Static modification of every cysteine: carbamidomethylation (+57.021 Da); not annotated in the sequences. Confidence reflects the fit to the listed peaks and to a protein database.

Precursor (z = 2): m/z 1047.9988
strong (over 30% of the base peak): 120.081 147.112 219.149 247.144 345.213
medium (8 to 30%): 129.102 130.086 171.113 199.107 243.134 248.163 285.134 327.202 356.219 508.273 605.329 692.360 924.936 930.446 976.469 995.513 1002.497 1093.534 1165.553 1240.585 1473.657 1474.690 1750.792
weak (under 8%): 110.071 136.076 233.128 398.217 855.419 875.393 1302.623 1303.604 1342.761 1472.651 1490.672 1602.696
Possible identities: {"FVVFEGNHYFYSPYPTK": 0.99}
Elemental formula: C104H135N21O26
Theoretical neutral mass: 2093.9887 Da
Precursor mass error: -2.7 ppm
Matched intensity: 82%
Source protein: Dolichyl-diphosphooligosaccharide--protein glycosyltransferase subunit 1 (RPN1, P04843)
Residues: 153-169
Observed mass: 2093.983 Da
Stretches of unproven order: F1-V2, G6-N7
Fragment annotation: [(147.11, "y1"), (248.16, "y2"), (345.21, "y3"), (508.27, "y4"), (605.33, "y5"), (692.36, "y6"), (855.42, "y7"), (1002.50, "y8"), (1165.55, "y9"), (1302.62, "y10"), (1473.66, "y12"), (1602.70, "y13"), (875.39, "y14²⁺"), (924.94, "y15²⁺"), (247.14, "b2"), (930.45, "b8"), (1240.59, "b10"), (1490.67, "b12"), (1750.79, "b14"), (129.10, "y1-H2O"), (130.09, "y1-NH3"), (327.20, "y3-H2O"), (1472.65, "b12-H2O"), (219.15, "a2"), (171.11, "internal PT-CO"), (199.11, "internal PT"), (110.07, "H immonium"), (120.08, "F immonium"), (136.08, "Y immonium")]

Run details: Sample organism: Homo sapiens. How were the ions fragmented? By HCD.